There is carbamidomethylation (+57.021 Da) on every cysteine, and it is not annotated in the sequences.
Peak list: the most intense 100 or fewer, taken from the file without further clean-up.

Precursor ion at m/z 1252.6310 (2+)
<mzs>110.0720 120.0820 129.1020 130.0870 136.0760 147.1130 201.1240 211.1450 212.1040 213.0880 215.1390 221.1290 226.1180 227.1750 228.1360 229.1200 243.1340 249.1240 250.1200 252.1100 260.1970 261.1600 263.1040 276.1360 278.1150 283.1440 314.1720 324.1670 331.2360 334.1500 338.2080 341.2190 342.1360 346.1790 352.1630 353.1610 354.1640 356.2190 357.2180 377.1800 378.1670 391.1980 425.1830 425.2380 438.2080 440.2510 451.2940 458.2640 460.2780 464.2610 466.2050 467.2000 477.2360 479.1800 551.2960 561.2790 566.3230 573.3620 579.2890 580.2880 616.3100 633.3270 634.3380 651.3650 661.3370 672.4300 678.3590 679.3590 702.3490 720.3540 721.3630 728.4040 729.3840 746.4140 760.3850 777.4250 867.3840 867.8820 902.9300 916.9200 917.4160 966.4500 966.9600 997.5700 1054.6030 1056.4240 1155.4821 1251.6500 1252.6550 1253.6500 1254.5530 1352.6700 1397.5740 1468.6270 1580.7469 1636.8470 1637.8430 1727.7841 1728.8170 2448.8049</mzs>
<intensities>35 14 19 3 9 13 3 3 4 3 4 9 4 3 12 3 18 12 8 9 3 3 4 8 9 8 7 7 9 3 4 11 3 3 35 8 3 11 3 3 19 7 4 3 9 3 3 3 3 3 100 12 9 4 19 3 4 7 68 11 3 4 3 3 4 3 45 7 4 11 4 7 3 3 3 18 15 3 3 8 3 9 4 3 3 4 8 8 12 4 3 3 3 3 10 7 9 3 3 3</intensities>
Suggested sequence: [+42.0106]-ATHNIVVFGGDHCGPEVVLEAIK
Certainty: 0.99
PTMs: acetylation on the N-terminus | Formula: C111H174N30O34S | Monoisotopic mass: 2503.2529 Da | Precursor mass error: -2.2 ppm | Intensity explained: 62% | Cleavages seen: 13 of 22 | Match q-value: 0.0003 | Taxon: Neurospora crassa | Stretches of unproven order: A1-H3, F8-C13, G14-E16
Ions assigned: 147.1130 = y1+, 260.1970 = y2+, 331.2360 = y3+, 460.2780 = y4+, 573.3620 = y5+, 672.4300 = y6+, 1054.6030 = y10+, 352.1630 = b3+, 466.2050 = b4+, 579.2890 = b5+, 678.3590 = b6+, 777.4250 = b7+, 867.3840 = b16++, 916.9200 = b17++, 966.4500 = b18++, 129.1020 = y1-H2O+, 130.0870 = y1-NH3+, 334.1500 = b3-H2O+, 561.2790 = b5-H2O+, 661.3370 = b6-NH3+, 324.1670 = a3+, 438.2080 = a4+, 551.2960 = a5+, 201.1240 = EV-CO internal, 215.1390 = LE-CO internal, 228.1360 = NI internal, 229.1200 = EV internal, 243.1340 = LE internal, 252.1100 = HN internal, 314.1720 = LEA internal, 425.2380 = PEVV internal, 464.2610 = HNIV internal, 110.0720 = immonium H, 120.0820 = immonium F, 580.2880 = b5+ 13C, 679.3590 = b6+ 13C, 867.8820 = b16++ 13C, 917.4160 = b17++ 13C, 966.9600 = b18++ 13C

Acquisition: In terms of species, the sample is from Neurospora crassa. Recorded for this sample: strain: FGSC 2489; genotype: wild type; medium: Vogel's salts, pre-grown on 2% sucrose; treatment: cellobiose; dose: 0.5%; time: 2 minute. The peptides result from digestion with trypsin. MS used: Q Exactive.